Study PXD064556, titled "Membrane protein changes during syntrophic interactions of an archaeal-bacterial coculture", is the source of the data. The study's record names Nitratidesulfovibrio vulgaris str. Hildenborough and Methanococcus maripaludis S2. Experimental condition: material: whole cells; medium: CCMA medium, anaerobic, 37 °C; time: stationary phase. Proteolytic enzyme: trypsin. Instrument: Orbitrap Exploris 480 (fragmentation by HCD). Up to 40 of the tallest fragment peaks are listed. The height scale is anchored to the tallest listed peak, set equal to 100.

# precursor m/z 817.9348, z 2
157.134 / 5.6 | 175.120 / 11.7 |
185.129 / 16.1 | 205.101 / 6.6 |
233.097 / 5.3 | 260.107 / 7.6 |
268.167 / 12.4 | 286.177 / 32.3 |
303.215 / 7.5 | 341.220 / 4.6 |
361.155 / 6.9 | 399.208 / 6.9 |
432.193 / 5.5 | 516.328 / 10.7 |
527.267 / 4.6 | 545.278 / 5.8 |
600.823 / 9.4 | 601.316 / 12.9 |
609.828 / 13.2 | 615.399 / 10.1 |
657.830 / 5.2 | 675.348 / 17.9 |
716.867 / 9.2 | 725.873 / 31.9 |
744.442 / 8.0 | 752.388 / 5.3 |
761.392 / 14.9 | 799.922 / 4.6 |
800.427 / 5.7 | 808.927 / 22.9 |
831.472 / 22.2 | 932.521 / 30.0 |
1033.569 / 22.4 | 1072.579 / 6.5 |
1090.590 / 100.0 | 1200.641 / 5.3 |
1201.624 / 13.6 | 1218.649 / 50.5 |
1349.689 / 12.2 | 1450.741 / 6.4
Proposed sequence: IATMQGTTSEVNVKR
Assignment confidence: near certain, 99%
PTMs: none | Formula: C67H119N21O24S | Cleavages seen: 13 of 14 | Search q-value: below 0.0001 | Species: Nitratidesulfovibrio vulgaris | Measured neutral mass: 1633.855 Da | Residues the ladder does not order: N12-V13
Explained peaks: a2 at 157.134, y1 at 175.120, b2 at 185.129, int TM-CO at 205.101, int TM at 233.097, int MQ at 260.107, b3-H2O at 268.167, b3 at 286.177, y2 at 303.215, int TMQ at 361.155, b4-H2O at 399.208, int ATMQ at 432.193, y4 at 516.328, b5-H2O at 527.267, b5 at 545.278, y11-H2O 2+ at 600.823, y11-NH3 2+ at 601.316, y11 2+ at 609.828, y5 at 615.399, y12 2+ at 675.348, y13-H2O 2+ at 716.867, y13 2+ at 725.873, y6 at 744.442, y14-H2O 2+ at 752.388, y14 2+ at 761.392, p-H2O 2+ at 808.927, y7 at 831.472, y8 at 932.521, y9 at 1033.569, y10-H2O at 1072.579, y10 at 1090.590, y11-H2O at 1200.641, y11-NH3 at 1201.624, y11 at 1218.649, y12 at 1349.689, y13 at 1450.741